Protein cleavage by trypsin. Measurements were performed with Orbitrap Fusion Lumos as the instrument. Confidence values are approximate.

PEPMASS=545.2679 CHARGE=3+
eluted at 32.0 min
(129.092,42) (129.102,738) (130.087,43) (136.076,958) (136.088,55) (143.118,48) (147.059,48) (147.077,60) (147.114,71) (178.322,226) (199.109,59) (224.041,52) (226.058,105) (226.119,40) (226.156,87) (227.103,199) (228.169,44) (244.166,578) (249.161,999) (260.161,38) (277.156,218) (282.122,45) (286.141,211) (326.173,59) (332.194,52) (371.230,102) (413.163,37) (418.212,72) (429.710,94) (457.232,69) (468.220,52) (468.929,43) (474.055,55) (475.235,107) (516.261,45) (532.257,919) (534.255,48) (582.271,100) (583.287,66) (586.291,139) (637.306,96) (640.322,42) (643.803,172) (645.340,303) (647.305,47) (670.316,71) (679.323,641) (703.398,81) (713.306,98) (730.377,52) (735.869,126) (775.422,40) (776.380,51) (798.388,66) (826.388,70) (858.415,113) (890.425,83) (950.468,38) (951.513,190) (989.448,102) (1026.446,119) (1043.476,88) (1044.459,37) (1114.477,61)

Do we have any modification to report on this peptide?
Yes, this peptide has oxidation on H6 and propionamide on C12.

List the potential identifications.
YIADKH[+15.9949]NMLGGC[+71.0371]PK
Conf.: near certain, 98%

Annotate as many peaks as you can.
129.102 [y1-H2O], 130.087 [y1-NH3], 136.076 [Y immonium], 147.114 [y1], 226.156 [y2-H2O], 244.166 [y2], 249.161 [a2], 277.156 [b2], 418.212 [y3], 429.710 [b7++], 468.220 [internal ADKH[+15.9949]], 475.235 [y4], 532.257 [y5], 586.291 [y10++], 643.803 [y11++], 645.340 [y6], 670.316 [y12-H2O++], 679.323 [y12++], 735.869 [y13++], 776.380 [y7], 858.415 [b7], 890.425 [y8], 989.448 [b8], 1026.446 [y9-NH3], 1043.476 [y9]

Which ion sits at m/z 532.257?
The ion at m/z 532.257 is y5, corresponding to the last 5 residues (GGCPK), charge 1+.